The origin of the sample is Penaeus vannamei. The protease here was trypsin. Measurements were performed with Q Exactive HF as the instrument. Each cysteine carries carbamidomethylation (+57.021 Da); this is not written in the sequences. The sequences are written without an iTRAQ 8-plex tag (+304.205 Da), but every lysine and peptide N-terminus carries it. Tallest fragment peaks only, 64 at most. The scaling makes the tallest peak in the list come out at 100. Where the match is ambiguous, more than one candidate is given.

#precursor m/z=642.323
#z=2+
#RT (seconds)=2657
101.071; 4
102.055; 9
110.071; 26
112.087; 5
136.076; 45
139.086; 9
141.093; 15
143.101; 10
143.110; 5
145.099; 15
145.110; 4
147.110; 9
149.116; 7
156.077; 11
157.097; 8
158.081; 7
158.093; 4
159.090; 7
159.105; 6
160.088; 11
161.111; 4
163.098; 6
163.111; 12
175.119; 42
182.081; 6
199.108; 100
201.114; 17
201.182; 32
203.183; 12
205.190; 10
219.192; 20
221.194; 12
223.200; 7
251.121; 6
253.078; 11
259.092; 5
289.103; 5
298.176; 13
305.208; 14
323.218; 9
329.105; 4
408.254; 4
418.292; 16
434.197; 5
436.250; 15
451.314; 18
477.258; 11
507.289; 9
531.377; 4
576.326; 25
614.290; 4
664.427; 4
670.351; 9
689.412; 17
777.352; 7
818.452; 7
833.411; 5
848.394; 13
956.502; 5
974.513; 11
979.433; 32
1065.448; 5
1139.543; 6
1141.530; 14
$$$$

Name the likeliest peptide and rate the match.
MAYYFER - 95%

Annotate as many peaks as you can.
- 175.119: y(1)
- 614.290: y(4)
- 777.352: y(5)
- 848.394: y(6)
- 436.250: b(1)
- 507.289: b(2)
- 670.351: b(3)
- 833.411: b(4)
- 158.093: y(1)-NH3
- 434.197: y(3)-NH3
- 408.254: a(1)
- 102.055: imm(E)
- 112.087: imm(R-NH3)
- 136.076: imm(Y)

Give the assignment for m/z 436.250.
m/z 436.250 corresponds to b(1), i.e. the first residue (M), charge 1+.

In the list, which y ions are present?
y1, y4, y5 and y6.

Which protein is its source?
Ferritin (C7M84_017430, A0A423SK61), residues 34 to 40 (not unique: other genes encoding it, 1).

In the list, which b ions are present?
b1, b2, b3 and b4.